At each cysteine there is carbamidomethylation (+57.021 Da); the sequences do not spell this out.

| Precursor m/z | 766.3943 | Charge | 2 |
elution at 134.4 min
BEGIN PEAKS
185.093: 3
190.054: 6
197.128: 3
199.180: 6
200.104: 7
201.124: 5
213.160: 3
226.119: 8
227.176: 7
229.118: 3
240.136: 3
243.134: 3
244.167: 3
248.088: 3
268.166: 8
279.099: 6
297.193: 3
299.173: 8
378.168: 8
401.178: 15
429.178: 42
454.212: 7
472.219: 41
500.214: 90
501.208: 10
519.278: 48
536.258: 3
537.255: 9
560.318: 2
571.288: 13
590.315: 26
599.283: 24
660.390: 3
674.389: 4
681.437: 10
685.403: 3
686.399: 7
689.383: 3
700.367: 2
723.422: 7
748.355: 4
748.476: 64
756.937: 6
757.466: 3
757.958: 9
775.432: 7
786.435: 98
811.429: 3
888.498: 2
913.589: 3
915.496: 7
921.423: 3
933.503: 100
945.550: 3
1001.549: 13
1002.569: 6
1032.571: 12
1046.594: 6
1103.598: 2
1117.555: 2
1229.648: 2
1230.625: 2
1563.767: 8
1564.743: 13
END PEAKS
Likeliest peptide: [-17.0265]-QYGPAVFPVAPTSSK (99%)
Elemental formula: C72H106N16O21 | Monoisotopic mass: 1530.7718 Da | Bonds covered: 7 of 14 | Protein's organism: Homo sapiens
Annotated peaks:
933.503: y9
786.435: y8
500.214: b5
519.278: y5
429.178: b4
472.219: a5
590.315: y6
599.283: b6
571.288: a6
1032.571: y10
268.166: int. PAV
226.119: int. GPA
915.496: y9-H2O
689.383: y7
197.128: int. PV

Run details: In terms of species, the sample is from Homo sapiens. The spectra were recorded with HCD fragmentation.